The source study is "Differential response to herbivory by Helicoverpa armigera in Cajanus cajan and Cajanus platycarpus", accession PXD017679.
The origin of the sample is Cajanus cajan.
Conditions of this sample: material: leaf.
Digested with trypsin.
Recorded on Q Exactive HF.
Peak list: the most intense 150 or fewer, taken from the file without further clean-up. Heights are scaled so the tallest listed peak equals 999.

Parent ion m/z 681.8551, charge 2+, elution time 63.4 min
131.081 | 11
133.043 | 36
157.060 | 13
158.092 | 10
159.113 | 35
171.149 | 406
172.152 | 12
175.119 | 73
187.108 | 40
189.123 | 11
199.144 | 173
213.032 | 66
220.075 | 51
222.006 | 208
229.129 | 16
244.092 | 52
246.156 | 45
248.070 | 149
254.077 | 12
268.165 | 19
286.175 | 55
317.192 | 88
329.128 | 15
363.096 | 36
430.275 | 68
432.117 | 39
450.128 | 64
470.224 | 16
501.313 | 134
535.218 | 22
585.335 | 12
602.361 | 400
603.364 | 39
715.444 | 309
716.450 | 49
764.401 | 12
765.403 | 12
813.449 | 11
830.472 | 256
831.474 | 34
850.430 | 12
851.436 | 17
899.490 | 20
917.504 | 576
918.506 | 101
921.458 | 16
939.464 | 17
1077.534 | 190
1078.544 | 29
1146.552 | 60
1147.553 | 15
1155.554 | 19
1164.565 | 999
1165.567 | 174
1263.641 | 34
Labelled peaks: 175.119 -> y1 +R; 246.156 -> y2 +A; 317.192 -> y3 +A; 430.275 -> y4 +L; 501.313 -> y5 +A; 602.361 -> y6 +T; 715.444 -> y7 +I; 830.472 -> y8 +D; 917.504 -> y9 +S; 1077.534 -> y10 +C(cam); 1164.565 -> y11 +S; 1263.641 -> y12 +V; 199.144 -> b2 +VV; 286.175 -> b3 +S; 158.092 -> y1-17; 229.129 -> y2-17; 585.335 -> y6-17; 813.449 -> y8-17; 899.490 -> y9-18; 1146.552 -> y11-18; 268.165 -> b3-18; 171.149 -> a2; 159.113 -> internal VS-28; 187.108 -> internal VS; 220.075 -> internal SC(cam)-28; 248.070 -> internal SC(cam); 363.096 -> internal C(cam)SD; 450.128 -> internal SC(cam)SD; 133.043 -> imm(C(cam)); 172.152 -> a2+i; 603.364 -> y6+i; 716.450 -> y7+i; 831.474 -> y8+i; 918.506 -> y9+i; 1078.544 -> y10+i; 1147.553 -> y11-18+i; 1165.567 -> y11+i
Rank 1: VVSC(cam)SDITALAAR
How sure: very high, 99%
Explained intensity: 89%; Protein: peroxidase (KK1_027650, A0A151S722); Organism: Cajanus cajan